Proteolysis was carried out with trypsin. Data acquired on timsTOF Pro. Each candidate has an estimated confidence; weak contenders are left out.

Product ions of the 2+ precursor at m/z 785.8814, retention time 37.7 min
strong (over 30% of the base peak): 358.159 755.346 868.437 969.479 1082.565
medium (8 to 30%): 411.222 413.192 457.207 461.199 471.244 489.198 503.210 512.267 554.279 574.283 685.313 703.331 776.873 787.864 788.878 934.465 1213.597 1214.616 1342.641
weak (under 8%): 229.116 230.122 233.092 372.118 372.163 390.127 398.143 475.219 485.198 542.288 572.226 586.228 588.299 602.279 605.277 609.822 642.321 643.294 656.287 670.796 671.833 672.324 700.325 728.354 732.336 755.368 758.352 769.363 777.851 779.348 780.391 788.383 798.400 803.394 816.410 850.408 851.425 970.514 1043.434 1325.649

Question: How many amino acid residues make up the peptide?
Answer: Peptide length = 13 residues.

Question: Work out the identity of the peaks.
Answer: 229.12: b2, 358.16: b3, 372.12: internal EEM-H2O, 390.13: internal EEM, 411.22: y3, 475.22: internal EMLT, 489.20: b4, 503.21: internal EEML, 512.27: y4, 574.28: a5, 602.28: b5, 671.83: y11++, 685.31: b6-H2O, 703.33: b6, 755.35: y6, 776.87: parent-H2O++, 798.40: b7-H2O, 816.41: b7, 850.41: y7-H2O, 851.43: y7-NH3, 868.44: y7, 969.48: y8, 1082.57: y9, 1213.60: y10, 1342.64: y11

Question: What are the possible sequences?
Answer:
  VEEMLTLNETYTK: 99%

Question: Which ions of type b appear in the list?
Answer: b2, b3, b4, b5, b6 and b7.

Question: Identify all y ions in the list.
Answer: y3, y4, y6, y7, y8, y9, y10 and y11.